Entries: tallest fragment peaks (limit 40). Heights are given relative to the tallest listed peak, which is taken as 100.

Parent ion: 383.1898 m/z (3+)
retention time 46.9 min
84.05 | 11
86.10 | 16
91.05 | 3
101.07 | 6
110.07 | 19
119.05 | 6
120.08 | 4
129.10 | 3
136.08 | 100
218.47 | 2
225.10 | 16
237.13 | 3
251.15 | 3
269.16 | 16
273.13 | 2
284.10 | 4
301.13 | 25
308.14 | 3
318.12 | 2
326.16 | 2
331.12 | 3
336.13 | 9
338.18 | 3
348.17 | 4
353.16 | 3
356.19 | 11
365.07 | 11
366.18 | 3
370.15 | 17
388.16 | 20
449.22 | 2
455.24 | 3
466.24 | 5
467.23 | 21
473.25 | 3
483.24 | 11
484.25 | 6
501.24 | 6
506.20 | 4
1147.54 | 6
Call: YHSLYQSHL
How sure: 0.99
Lower-ranked matches: n/a
Chemical formula: C53H74N14O15 | Monoisotopic mass: 1146.5458 Da | Share of listed intensity explained: 81% | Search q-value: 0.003 | Species: Homo sapiens | Observed mass: 1146.548 Da | Residues the ladder does not order: Y1-H2, H8-L9
Ion assignments: [(136.08, "Imm-Y"), (301.13, "b2"), (467.23, "y4-NH3"), (388.16, "b3"), (110.07, "Imm-H"), (370.15, "b3-H2O"), (225.10, "HS internal"), (269.16, "y2"), (86.10, "Imm-L/I"), (356.19, "y3"), (84.05, "Imm-Q-NH3"), (483.24, "b4-H2O"), (484.25, "y4"), (501.24, "b4"), (101.07, "Imm-Q"), (466.24, "y4-H2O"), (338.18, "y3-H2O"), (251.15, "y2-H2O"), (353.16, "QSH internal"), (473.25, "a4"), (273.13, "a2")]

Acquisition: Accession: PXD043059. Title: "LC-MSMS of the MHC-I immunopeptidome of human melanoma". organism=Homo sapiens. Sample conditions: extract: MHC class I immunoprecipitated peptides. Prep note: protease digestion skipped. Acquired on orbitrap.